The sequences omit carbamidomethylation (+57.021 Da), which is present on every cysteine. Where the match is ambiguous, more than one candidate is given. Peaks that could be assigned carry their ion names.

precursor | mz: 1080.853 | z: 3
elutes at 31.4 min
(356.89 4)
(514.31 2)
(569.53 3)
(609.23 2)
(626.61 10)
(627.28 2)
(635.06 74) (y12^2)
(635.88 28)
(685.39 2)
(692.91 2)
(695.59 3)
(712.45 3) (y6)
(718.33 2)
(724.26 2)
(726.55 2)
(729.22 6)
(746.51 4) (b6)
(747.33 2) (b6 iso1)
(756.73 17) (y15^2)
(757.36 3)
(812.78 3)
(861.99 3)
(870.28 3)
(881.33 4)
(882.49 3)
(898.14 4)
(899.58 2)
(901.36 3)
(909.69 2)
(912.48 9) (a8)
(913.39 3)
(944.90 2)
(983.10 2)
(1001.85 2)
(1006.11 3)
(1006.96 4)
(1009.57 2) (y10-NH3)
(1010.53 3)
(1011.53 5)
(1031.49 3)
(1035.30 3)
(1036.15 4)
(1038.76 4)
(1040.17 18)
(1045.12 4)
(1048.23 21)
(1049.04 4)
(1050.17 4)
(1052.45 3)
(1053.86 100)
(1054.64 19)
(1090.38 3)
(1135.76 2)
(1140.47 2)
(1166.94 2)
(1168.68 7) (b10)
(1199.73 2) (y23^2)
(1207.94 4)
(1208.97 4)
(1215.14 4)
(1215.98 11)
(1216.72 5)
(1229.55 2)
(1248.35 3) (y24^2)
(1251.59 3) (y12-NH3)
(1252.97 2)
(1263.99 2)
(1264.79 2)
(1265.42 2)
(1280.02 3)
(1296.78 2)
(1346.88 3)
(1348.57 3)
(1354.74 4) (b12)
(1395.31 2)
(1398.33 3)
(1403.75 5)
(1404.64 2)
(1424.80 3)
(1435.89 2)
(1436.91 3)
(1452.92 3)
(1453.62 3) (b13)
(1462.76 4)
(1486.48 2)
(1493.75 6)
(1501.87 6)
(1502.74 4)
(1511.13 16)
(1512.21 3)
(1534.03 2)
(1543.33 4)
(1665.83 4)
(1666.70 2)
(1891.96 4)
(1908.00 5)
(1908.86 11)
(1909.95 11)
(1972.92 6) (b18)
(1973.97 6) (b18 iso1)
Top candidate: RPQYSNPPVQ[Deamidated]GEVM[Oxidation]EGADNQGAGEQGRPVR
Confidence: tentative, 40%
Could also be: RPQYSNPPVQGEVM[Oxidation]EGADNQGAGEQ[Deamidated]GRPVR - doubtful, 20%; RPQYSN[Deamidated]PPVQGEVM[Oxidation]EGADNQGAGEQGRPVR - doubtful, 10%
Same sequence; the site is what is uncertain.
Neutral mass: 3239.537 Da

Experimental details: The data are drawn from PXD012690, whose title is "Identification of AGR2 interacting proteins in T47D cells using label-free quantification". The analysed material came from Homo sapiens. Enzyme: trypsin. Acquisition details: instrument LTQ Orbitrap Velos, fragmentation CID. The fragment scans are low resolution (about ±0.5 m/z).